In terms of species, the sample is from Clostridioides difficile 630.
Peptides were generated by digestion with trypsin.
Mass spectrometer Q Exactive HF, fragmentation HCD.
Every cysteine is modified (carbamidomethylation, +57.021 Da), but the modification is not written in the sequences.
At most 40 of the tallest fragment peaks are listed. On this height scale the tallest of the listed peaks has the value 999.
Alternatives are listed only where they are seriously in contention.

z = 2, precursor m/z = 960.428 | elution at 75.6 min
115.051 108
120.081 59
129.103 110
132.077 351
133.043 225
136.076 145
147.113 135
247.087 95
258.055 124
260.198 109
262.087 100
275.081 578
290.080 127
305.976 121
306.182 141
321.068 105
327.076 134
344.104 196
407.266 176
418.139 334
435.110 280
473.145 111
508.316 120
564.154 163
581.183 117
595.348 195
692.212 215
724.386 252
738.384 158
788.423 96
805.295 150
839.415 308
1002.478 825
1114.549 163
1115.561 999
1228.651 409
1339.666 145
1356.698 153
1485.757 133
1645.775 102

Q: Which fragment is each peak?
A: 147.113 [y1 +K], 260.198 [y2 +L], 407.266 [y3 +F], 508.316 [y4 +T], 595.348 [y5 +S], 724.386 [y6 +E], 839.415 [y7 +D], 1002.478 [y8 +Y], 1115.561 [y9 +I], 1228.651 [y10 +I], 1356.698 [y11 +Q], 1485.757 [y12 +E], 1645.775 [y13 +C], 275.081 [b2 +NC], 435.110 [b3 +C], 564.154 [b4 +E], 692.212 [b5 +Q], 805.295 [b6 +I], 129.103 [y1-H2O], 1339.666 [y11-NH3], 258.055 [b2-NH3], 247.087 [a2], 262.087 [int. CE-CO], 290.080 [int. CE], 321.068 [int. CC], 418.139 [int. CEQ], 120.081 [F immonium], 133.043 [C(cam) immonium], 136.076 [Y immonium]

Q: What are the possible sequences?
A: NCCEQIIYDESTFLK
Est. probability: 99%

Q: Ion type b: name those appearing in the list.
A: b2, b3, b4, b5 and b6.

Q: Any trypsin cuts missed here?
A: None.

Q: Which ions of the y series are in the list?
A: y1, y2, y3, y4, y5, y6, y7, y8, y9, y10, y11, y12 and y13.

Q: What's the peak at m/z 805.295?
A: The peak at m/z 805.295 is b6: the first 6 residues (NCCEQI), charge 1+.